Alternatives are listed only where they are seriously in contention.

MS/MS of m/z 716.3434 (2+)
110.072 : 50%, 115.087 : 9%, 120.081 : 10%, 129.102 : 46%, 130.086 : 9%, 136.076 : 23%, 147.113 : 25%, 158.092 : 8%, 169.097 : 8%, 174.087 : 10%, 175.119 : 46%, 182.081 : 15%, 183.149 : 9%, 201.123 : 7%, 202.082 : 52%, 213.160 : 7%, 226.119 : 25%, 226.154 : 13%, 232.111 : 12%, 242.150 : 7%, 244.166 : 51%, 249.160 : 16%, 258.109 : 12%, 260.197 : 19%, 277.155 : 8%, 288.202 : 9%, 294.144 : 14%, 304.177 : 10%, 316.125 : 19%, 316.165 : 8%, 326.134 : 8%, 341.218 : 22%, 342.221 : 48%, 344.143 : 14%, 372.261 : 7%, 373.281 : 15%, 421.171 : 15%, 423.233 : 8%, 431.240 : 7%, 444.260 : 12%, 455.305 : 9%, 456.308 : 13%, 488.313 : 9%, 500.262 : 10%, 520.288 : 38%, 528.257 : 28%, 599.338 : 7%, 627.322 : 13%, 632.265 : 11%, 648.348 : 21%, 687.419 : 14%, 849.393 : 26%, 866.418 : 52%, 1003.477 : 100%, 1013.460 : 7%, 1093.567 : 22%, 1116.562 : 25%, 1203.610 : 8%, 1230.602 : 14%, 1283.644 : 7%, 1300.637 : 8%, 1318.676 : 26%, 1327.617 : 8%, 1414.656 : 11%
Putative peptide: NSNLHW[+31.9898]C[+57.0215]TVLR
How sure: 0.90
PTMs: dioxidation on W6 and carbamidomethylation on C7; Molecular formula: C60H94N20O19S; Explained intensity: 37%; Precursor neutral mass: 1430.672 Da; Residues whose order the peaks leave open: N1-S2, C7-V9
Marked peaks: 175.119 = y1, 288.202 = y2, 648.348 = y5, 866.418 = y6, 1003.477 = y7, 1116.562 = y8, 1230.602 = y9, 202.082 = b2, 316.125 = b3, 158.092 = y1-NH3, 316.165 = y5-NH3^2, 849.393 = y6-NH3, 174.087 = a2, 110.072 = immonium H

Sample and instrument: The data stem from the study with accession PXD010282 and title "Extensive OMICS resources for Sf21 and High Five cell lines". The study's record names Spodoptera frugiperda and Trichoplusia ni. The sample: strain: Sf21; material: cells; extract: tryptic peptides, high pH reversed-phase prefractionated; method: MaxQuant Andromeda peak list, HCD FTMS. Proteolysis: trypsin. These are deconvoluted peaks, so an ion of higher charge, the precursor included, can appear at its 1+ m/z.